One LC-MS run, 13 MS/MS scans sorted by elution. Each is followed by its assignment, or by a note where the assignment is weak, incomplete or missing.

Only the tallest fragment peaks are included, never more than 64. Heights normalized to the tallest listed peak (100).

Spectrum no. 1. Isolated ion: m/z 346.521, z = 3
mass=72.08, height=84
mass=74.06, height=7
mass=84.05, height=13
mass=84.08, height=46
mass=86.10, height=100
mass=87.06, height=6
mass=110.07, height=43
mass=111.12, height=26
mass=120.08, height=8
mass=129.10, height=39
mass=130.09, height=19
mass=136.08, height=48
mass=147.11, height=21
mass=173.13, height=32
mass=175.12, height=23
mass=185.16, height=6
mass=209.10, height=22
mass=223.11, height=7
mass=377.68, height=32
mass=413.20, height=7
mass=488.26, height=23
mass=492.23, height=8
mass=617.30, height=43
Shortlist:
1) VLAHEAQNR [strong, 95%]
Fragment annotation: 175.12 y1, 488.26 y4, 617.30 y5, 377.68 y6^2+, 413.20 y7^2+, 185.16 a2, 209.10 AH internal, 72.08 imm(V), 84.05 imm(E-18), 86.10 imm(L/I), 87.06 imm(N), 110.07 imm(H)

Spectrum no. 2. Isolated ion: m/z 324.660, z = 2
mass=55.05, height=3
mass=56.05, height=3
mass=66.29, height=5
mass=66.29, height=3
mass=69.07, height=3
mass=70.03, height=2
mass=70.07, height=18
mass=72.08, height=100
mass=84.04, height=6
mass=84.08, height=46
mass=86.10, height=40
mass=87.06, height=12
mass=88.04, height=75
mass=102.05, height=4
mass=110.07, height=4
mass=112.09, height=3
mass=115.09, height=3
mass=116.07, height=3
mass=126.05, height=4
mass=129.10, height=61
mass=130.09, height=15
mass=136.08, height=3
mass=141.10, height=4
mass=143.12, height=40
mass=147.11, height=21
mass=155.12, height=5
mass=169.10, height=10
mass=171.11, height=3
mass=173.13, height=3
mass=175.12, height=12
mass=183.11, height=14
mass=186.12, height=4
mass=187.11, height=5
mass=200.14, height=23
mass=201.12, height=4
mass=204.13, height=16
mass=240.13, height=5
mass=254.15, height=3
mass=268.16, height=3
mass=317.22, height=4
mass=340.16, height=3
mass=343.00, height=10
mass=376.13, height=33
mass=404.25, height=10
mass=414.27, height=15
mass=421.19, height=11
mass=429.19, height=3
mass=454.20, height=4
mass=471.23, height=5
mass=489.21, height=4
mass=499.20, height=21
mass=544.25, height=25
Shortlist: not identified

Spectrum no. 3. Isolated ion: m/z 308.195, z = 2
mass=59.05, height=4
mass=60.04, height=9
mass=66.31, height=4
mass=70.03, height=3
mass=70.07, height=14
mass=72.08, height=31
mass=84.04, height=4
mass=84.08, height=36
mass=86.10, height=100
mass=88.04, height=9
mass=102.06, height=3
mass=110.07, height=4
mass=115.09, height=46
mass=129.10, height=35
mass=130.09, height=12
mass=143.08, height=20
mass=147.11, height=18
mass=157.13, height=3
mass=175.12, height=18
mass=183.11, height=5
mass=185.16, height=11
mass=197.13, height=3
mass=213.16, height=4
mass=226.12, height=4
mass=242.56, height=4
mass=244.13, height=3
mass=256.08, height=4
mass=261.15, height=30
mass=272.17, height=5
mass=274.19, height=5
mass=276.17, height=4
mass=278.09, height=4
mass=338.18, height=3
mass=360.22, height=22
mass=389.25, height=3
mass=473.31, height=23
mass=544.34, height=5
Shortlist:
1) AAAVVGK [very weak, 35%]
Fragment annotation: 147.11 y1, 473.31 y5, 544.34 y6, 143.08 b2, 129.10 y1-18, 130.09 y1-17, 115.09 a2, 72.08 imm(V), 84.08 imm(K-17)

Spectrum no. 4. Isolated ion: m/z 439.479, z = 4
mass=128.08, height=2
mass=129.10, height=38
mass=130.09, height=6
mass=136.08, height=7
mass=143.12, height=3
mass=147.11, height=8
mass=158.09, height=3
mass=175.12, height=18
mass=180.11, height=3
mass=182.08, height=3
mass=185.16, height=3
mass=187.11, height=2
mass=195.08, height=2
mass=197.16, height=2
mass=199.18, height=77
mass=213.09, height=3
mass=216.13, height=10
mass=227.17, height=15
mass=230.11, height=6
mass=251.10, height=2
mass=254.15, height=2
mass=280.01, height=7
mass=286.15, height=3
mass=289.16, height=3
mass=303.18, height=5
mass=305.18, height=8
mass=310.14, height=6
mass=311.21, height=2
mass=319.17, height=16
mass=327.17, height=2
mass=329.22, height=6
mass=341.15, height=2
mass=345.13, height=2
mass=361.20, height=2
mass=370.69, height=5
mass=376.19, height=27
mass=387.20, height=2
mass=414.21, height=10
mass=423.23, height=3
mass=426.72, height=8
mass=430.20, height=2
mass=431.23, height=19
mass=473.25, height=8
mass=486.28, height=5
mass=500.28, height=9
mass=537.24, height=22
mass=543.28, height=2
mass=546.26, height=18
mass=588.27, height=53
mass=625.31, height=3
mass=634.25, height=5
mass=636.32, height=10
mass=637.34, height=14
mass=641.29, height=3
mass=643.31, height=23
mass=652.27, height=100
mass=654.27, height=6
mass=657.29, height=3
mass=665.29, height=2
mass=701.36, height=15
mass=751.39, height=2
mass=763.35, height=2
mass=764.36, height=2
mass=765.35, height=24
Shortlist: not identified

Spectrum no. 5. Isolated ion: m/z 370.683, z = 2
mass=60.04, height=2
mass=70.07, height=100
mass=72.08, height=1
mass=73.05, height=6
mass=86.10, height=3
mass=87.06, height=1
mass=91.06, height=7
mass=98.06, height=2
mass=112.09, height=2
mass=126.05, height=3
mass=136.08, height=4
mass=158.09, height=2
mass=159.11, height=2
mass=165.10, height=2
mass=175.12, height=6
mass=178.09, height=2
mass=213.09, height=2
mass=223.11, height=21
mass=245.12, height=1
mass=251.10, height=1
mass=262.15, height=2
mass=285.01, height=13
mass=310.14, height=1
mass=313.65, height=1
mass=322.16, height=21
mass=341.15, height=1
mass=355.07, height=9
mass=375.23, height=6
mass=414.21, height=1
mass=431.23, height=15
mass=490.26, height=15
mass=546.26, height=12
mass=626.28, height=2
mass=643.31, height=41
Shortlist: unknown

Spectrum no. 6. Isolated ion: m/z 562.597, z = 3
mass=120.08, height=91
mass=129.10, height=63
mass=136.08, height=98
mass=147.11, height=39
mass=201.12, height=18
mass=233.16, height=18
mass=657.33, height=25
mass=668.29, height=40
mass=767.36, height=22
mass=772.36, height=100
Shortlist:
1) NRADSLDFVDGYDAK [strong, 90%]
Fragment annotation: 147.11 y1, 668.29 y6, 767.36 y7, 657.33 b6, 772.36 b7, 129.10 y1-18, 201.12 y2-17, 120.08 imm(F), 136.08 imm(Y)

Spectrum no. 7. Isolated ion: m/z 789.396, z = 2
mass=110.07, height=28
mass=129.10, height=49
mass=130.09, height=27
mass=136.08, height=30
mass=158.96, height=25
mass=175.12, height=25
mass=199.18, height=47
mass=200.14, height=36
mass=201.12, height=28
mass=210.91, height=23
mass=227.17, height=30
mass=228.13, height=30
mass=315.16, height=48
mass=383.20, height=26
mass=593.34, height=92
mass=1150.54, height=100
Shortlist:
1) LSNLANDEQPLHNL [moderate, 80%]
Fragment annotation: 383.20 y3, 593.34 y5, 1150.54 y10, 201.12 b2, 315.16 b3, 228.13 y2-18, 110.07 imm(H)

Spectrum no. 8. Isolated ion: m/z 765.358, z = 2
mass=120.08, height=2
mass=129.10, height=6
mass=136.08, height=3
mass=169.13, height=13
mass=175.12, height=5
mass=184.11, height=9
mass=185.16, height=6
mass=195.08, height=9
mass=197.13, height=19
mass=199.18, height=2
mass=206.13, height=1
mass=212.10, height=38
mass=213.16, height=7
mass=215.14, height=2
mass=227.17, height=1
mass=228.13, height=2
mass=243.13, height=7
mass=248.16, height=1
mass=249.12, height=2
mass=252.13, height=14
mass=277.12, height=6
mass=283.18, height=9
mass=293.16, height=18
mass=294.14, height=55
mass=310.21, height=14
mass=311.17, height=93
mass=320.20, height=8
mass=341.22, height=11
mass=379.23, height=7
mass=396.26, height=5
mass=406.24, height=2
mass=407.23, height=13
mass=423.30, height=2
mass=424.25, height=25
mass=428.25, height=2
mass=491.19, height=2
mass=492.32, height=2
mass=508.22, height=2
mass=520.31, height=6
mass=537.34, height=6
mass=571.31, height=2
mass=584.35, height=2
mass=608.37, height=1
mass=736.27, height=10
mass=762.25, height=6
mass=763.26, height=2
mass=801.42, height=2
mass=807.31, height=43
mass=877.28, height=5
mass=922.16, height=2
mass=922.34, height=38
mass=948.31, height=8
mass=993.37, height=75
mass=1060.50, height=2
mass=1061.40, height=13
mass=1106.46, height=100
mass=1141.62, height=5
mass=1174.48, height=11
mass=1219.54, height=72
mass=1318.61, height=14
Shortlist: none found

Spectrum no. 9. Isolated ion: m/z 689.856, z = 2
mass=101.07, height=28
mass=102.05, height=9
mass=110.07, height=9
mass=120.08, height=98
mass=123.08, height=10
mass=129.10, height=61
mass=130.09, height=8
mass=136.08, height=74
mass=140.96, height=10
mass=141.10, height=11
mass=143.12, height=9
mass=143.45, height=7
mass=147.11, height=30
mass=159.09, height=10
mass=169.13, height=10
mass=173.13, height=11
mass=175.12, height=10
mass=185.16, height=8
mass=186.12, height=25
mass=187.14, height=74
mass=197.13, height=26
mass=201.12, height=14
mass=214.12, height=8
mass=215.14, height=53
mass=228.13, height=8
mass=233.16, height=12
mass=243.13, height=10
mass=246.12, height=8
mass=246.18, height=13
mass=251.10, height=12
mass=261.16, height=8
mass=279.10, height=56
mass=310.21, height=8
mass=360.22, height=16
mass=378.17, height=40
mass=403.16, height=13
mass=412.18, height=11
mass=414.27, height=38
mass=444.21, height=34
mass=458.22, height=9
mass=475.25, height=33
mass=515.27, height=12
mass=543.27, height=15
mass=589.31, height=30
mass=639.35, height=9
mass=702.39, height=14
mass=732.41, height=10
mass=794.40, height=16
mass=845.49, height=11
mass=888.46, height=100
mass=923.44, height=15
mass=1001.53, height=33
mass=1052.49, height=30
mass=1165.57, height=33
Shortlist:
1) YDVLGELPSMVR [strong, 90%]
Fragment annotation: 175.12 y1, 589.31 y5, 702.39 y6, 888.46 y8, 1001.53 y9, 279.10 b2, 378.17 b3, 251.10 a2, 102.05 imm(E), 136.08 imm(Y)

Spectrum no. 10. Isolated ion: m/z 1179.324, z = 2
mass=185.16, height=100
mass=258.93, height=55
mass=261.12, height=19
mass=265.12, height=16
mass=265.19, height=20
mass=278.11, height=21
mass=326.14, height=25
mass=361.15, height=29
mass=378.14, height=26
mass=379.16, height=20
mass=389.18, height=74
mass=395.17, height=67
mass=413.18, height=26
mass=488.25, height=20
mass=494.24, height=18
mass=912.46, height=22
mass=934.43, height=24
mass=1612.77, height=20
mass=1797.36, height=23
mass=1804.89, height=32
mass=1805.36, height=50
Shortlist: no peptide assigned

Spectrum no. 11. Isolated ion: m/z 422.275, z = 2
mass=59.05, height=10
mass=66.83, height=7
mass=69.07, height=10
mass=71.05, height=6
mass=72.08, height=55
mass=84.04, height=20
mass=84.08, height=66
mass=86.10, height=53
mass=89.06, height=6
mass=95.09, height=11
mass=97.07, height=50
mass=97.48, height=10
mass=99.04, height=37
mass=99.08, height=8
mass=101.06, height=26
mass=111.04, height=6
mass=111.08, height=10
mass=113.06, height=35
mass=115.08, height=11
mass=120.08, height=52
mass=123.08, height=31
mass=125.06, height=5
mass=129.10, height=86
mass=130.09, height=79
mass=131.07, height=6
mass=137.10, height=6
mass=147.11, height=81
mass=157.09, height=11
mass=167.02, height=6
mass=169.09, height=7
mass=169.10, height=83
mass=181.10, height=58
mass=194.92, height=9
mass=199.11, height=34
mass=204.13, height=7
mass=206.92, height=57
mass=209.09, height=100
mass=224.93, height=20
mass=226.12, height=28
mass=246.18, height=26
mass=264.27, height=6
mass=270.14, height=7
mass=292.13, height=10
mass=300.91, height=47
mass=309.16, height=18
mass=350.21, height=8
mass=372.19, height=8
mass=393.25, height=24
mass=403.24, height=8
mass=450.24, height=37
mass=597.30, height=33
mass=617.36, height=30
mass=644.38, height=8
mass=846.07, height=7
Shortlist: unidentified

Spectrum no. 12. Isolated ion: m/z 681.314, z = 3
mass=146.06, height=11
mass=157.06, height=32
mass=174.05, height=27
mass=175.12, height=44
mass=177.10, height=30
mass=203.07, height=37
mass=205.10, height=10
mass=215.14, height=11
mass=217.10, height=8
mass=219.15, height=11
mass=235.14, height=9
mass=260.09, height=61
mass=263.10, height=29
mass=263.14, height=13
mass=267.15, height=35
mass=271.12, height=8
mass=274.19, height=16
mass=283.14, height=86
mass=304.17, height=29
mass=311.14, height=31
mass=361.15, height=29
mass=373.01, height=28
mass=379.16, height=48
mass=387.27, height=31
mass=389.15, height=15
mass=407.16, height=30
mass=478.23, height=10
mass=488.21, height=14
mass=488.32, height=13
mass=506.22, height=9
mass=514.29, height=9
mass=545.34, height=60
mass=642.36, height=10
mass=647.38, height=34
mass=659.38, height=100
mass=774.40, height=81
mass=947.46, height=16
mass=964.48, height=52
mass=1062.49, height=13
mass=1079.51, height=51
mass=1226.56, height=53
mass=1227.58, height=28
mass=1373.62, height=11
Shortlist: no reliable match

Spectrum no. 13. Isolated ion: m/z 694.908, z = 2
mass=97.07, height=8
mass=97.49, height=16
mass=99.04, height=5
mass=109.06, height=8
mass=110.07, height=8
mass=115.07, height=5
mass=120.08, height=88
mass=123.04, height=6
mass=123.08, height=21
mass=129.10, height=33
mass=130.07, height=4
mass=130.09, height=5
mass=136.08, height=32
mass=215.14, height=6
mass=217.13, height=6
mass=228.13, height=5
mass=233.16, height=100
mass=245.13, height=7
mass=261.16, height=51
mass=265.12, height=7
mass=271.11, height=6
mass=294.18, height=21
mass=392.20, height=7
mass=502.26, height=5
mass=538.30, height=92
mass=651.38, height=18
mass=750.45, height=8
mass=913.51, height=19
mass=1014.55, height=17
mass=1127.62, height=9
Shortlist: unassigned

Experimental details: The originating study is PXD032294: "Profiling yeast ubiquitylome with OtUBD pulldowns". Sample from Saccharomyces cerevisiae. Sample conditions: material: whole cell lysate, affinity pulldown eluate; medium: YPD; time: mid-exponential phase. The protease here was trypsin. The data come from Q Exactive.